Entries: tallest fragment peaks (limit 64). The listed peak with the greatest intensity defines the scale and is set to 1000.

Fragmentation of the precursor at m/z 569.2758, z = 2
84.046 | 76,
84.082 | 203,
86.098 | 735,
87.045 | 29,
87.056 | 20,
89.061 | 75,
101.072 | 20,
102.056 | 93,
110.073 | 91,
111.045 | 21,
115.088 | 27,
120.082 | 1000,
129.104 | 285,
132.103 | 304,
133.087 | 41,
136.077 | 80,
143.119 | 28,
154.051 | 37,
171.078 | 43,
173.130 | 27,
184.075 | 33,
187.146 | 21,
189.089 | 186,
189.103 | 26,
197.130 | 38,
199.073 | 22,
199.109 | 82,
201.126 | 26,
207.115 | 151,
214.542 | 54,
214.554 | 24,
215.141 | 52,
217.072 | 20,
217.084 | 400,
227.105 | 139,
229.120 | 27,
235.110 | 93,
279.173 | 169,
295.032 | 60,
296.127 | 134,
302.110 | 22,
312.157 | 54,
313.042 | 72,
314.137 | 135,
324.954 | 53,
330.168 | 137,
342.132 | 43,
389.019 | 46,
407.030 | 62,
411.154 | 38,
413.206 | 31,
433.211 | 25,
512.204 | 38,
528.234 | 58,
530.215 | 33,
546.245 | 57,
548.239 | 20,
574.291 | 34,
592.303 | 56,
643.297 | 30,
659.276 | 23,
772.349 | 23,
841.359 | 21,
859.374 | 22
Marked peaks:
Imm-F 120.082
Imm-L/I 86.098
b2 217.084
y1 132.103
a2 189.089
y2 279.173
int. SF-CO 207.115
int. PE 227.105
b3 330.168
int. TDP 314.137
int. TDP-H2O 296.127
int. SF 235.110
Imm-E 102.056
int. PE-CO 199.109
Imm-E-H2O 84.046
b5-H2O 528.234
b5 546.245
y5 592.303
b3-H2O 312.157
int. IT 215.141
int. DPE 342.132
int. IT-H2O 197.130
y5-H2O 574.291
b4-H2O 413.206
b6 643.297
b7 772.349
b8 859.374
b2-H2O 199.073
b8-H2O 841.359
int. IT-CO 187.146
Call: SEITDPESFL [almost certain, 99%]
PTMs: none
Formula: C50H76N10O20
Monoisotopic mass: 1136.5237 Da
Precursor mass error: +11.7 ppm
Intensity explained: 72%
Bond coverage: 7 of 9
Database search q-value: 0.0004
Precursor neutral mass: 1136.537 Da

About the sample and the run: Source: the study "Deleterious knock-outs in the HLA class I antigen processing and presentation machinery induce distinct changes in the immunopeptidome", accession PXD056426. In terms of species, the sample is from Homo sapiens. Sample details: strain: HAP1; material: cultured cells; extract: HLA class I immunopeptides (W6/32 immunoprecipitation). The experiment did not involve protease digestion of the sample. Tandem mass spectra were obtained on Q Exactive HF by means of HCD fragmentation.